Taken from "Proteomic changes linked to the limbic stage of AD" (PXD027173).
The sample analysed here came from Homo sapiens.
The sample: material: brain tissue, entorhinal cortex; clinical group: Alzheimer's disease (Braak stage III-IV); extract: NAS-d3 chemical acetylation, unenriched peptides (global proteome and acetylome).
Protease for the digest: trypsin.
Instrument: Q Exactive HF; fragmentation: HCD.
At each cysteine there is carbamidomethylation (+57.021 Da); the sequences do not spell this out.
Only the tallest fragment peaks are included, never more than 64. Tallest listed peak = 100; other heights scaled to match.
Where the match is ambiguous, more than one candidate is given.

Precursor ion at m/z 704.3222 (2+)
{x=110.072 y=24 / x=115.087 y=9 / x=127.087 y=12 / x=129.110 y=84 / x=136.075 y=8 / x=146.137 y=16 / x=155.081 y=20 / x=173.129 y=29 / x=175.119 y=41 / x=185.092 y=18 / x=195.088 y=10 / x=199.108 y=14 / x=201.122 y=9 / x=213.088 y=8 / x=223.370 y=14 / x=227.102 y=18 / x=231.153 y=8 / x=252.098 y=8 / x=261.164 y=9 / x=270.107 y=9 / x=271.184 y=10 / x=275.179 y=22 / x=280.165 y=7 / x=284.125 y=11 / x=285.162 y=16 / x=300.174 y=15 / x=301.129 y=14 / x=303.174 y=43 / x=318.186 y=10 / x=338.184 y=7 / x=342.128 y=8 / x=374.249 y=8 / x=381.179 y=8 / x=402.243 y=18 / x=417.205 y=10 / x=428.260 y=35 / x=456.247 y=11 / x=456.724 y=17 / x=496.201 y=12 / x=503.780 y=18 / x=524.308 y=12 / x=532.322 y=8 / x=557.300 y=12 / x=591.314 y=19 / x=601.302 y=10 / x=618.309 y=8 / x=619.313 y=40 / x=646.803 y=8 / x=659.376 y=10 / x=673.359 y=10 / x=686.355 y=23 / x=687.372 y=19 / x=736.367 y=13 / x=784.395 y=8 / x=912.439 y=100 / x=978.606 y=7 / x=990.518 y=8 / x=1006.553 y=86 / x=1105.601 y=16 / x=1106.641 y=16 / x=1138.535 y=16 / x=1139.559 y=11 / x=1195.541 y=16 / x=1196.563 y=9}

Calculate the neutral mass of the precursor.
Take the m/z, subtract 1.00728, multiply what remains by 2, and you get 1406.630 Da.

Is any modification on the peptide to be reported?
None.

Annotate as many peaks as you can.
175.119 → y1 +R
428.260 → y4 +PGV
557.300 → y5 +E
686.355 → y6 +E
912.439 → y8 +PE
456.724 → y8(2+)
1138.535 → y10 +PE
1195.541 → y11 +G
646.803 → y12(2+) +P
213.088 → b2 +DP
270.107 → b3 +G
496.201 → b5 +PE
252.098 → b3-18
185.092 → a2
284.125 → int GPE

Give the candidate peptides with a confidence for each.
DPGPEPEEEPGVR [99%]